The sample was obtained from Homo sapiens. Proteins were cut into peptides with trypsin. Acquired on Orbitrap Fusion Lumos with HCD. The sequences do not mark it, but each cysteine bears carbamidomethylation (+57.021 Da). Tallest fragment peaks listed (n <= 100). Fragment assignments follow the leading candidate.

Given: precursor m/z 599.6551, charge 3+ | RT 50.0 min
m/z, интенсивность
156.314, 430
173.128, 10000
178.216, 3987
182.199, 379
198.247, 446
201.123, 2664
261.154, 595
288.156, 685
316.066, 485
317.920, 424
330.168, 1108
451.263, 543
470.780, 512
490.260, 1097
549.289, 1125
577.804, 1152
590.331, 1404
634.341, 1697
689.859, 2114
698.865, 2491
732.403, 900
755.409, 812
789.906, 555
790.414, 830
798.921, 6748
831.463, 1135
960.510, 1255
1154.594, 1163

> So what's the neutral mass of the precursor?
1795.943 Da, which is the difference m/z − 1.00728 multiplied by 3.

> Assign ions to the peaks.
a2 173.128
b2 201.123
y2 261.154
b3 288.156
SIE internal 330.168
y4 490.260
y8++ 549.289
y9++ 577.804
y10++ 634.341
y11-H2O++ 689.859
y11++ 698.865
y5 732.403
y12++ 755.409
y13-H2O++ 789.906
y13-NH3++ 790.414
y13++ 798.921
y6 831.463
y7 960.510
y9 1154.594

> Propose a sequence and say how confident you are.
SLSIEIGHEVK[GG]TQNK [confident, 99%]